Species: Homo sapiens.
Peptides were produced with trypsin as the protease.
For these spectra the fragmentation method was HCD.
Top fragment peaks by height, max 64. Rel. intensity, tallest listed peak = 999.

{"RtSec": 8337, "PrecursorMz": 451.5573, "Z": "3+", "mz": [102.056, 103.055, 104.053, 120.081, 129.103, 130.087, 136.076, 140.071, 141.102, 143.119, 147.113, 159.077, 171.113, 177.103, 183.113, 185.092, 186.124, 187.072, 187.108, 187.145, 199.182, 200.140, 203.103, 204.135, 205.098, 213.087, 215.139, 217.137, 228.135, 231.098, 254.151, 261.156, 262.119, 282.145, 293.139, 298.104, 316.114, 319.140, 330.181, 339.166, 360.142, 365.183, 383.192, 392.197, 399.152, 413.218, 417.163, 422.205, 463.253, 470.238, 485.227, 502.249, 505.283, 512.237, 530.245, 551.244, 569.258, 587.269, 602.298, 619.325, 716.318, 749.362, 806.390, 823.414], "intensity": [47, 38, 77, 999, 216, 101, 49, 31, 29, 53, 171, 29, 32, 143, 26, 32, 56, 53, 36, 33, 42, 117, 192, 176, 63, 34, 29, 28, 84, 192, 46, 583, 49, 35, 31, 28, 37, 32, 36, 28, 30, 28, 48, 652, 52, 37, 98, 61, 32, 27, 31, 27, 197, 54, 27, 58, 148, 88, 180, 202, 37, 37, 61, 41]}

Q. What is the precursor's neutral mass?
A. The expression (m/z − 1.00728) × 3 evaluates to 1351.650 Da.

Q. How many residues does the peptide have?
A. The peptide is 13 residues long.

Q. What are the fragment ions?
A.
147.11 y1
204.14 y2
261.16 y3
392.20 y4
505.28 y5
619.33 y6
823.41 y8
231.10 b2
360.14 b3
417.16 b4
530.25 b5
587.27 b6
129.10 y1-18
130.09 y1-17
186.12 y2-18
187.11 y2-17
602.30 y6-17
749.36 y7-17
806.39 y8-17
213.09 b2-18
399.15 b4-18
512.24 b5-18
569.26 b6-18
203.10 a2
502.25 a5
143.12 internal GL-28
159.08 internal EG-28
171.11 internal GL
177.10 internal GF-28
187.07 internal EG
200.14 internal NI-28
205.10 internal GF
228.14 internal NI
262.12 internal FN
298.10 internal EEG-18
316.11 internal EEG
319.14 internal GFN
102.06 imm. E
104.05 imm. M
120.08 imm. F

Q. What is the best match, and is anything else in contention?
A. TEEGLGFNIMGGK
Posterior probability: 99%
Lower-ranked matches: nothing close